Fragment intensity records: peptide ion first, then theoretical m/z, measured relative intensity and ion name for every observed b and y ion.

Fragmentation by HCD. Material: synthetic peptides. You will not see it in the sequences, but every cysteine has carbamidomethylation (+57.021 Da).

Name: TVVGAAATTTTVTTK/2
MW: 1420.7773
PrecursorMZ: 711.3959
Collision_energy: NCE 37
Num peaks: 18
147.113 60 y1+
201.123 999 b2+
248.160 90 y2+
300.192 50 b3+
349.208 300 y3+
357.213 50 b4+
428.250 20 b5+
448.277 140 y4+
499.287 10 b6+
549.324 150 y5+
650.372 130 y6+
751.420 150 y7+
852.467 230 y8+
923.504 230 y9+
994.542 190 y10+
1065.579 60 y11+
1122.600 200 y12+
1221.668 100 y13+

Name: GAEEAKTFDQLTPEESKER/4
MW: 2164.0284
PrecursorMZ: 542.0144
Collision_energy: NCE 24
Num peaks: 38
129.066 470 b2+
175.119 30 y1+
258.108 150 b3+
260.148 40 y4++
292.147 30 y7+++
304.162 10 y2+
324.669 10 y5++
325.830 30 y8+++
363.524 20 y9+++
387.151 60 b4+
406.210 40 y10+++
437.717 999 y7++
444.553 40 y11+++
458.188 30 b5+
475.217 90 b9++
488.241 839 y8++
519.289 40 y4+
527.258 30 y13+++
539.246 60 b10++
544.783 420 y9++
569.956 160 y14+++
586.283 20 b6+
593.635 539 y15+++
595.788 20 b11++
608.812 150 y10++
636.650 619 y16+++
646.312 20 b12++
648.331 40 y5+
666.326 130 y11++
679.664 999 y17+++
687.331 40 b7+
777.374 30 y6+
790.384 60 y13++
834.399 30 b8+
874.427 340 y7+
949.426 60 b9+
975.474 60 y8+
1077.485 40 b10+

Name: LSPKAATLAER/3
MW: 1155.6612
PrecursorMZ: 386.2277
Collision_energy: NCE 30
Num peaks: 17
175.119 250 y1+
188.103 20 y3++
201.123 290 b2+
244.645 20 y4++
304.162 170 y2+
375.199 749 y3+
430.253 340 y8++
478.780 340 y9++
488.283 310 y4+
497.308 20 b5+
522.296 180 y10++
568.345 30 b6+
589.330 210 y5+
660.367 350 y6+
731.405 999 y7+
782.477 10 b8+
859.500 210 y8+

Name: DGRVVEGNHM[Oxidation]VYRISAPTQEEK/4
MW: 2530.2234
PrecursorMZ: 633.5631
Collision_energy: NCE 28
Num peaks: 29
147.113 108 y1+
276.155 108 y2+
329.157 15 b3+
366.182 31 y6++
482.733 138 b9++
510.581 31 b13+++
548.275 15 b14+++
556.251 92 b10++
568.951 108 y14+++
577.286 31 b15+++
600.965 46 b16+++
605.785 15 b11++
625.972 108 y16+++
634.304 999 y5+
656.336 92 b6+
661.341 77 y11++
666.999 46 b18+++
702.009 15 y18+++
709.685 46 b19+++
710.875 184 y12++
713.358 31 b7+
731.357 92 y6+
752.699 123 b20+++
784.393 154 y13++
827.401 154 b8+
852.922 31 y14++
900.944 77 b16++
999.994 31 b18++
1064.024 31 b19++

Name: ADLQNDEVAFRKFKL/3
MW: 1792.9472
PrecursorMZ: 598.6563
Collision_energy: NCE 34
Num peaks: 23
132.102 139 y1+
187.071 755 b2+
260.197 627 y2+
300.155 290 b3+
407.265 151 y3+
419.769 58 y6++
428.214 35 b4+
455.287 209 y7++
504.821 232 y8++
535.360 105 y4+
569.343 325 y9++
626.856 349 y10++
683.878 999 y11++
691.461 128 y5+
747.907 441 y12++
804.449 197 y13++
838.530 279 y6+
861.962 105 y14++
909.567 651 y7+
1008.635 314 y8+
1137.678 151 y9+
1252.705 139 y10+
1366.748 151 y11+

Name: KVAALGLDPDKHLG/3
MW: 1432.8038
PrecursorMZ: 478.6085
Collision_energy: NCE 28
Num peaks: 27
189.123 130 y2+
227.642 20 y4++
228.171 50 b2+
270.679 20 b6++
299.208 40 b3+
326.182 120 y3+
333.682 999 y6++
370.245 70 b4+
384.734 10 b8++
391.196 180 y7++
447.738 30 y8++
454.277 90 y4+
476.248 130 y9++
483.329 120 b5+
532.790 90 y10++
540.350 380 b6+
568.309 100 y11++
569.304 70 y5+
603.828 619 y12++
623.351 160 b12++
666.357 559 y6+
768.461 250 b8+
781.384 160 y7+
894.468 20 y8+
951.489 90 y9+
980.541 20 b10+
1108.636 20 b11+